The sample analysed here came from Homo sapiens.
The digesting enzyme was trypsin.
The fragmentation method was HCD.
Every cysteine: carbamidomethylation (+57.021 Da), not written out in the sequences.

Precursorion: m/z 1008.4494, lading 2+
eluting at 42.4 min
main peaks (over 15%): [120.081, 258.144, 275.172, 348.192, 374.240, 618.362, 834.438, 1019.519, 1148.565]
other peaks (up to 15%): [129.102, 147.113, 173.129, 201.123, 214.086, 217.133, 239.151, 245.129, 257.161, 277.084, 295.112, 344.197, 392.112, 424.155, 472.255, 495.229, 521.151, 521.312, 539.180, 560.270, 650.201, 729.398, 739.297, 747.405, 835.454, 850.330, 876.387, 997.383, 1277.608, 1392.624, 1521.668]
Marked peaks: 120.081 is Imm-F | 129.102 is y(1)-H2O | 147.113 is y(1) | 173.129 is a(2) | 201.123 is b(2) | 217.133 is int PF-CO | 245.129 is int PF | 257.161 is y(2)-H2O | 258.144 is y(2)-NH3 | 275.172 is y(2) | 277.084 is int M[Oxidation]E | 295.112 is int FM[Oxidation] | 344.197 is int PFV | 348.192 is b(3) | 374.240 is y(3) | 392.112 is int M[Oxidation]ED | 424.155 is int FM[Oxidation]E | 472.255 is int PFVQ | 495.229 is b(4) | 521.151 is int M[Oxidation]EDE | 521.312 is y(4) | 539.180 is int FM[Oxidation]ED | 560.270 is b(5)-CH4SO | 618.362 is y(5) | 729.398 is y(6)-H2O | 739.297 is b(6) | 747.405 is y(6) | 834.438 is y(7) | 850.330 is b(7)-H2O | 997.383 is b(8) | 1019.519 is y(9) | 1148.565 is y(10) | 1277.608 is y(11) | 1392.624 is y(12) | 1521.668 is y(13)
Proposed sequence: SLFM[Oxidation]EDEEGQSEPFVQK
Certainty: very strong
Modifications: oxidation on M4 | Calculated mass: 2014.8830 Da | Mass error: +0.6 ppm | Matched intensity: 94% | Backbone bonds with an ion: 14 of 16 | Source protein: Translin-associated factor X-interacting protein 1 (TSNAXIP1, Q2TAA8) | Species: Homo sapiens | Precursor neutral mass: 2014.884 Da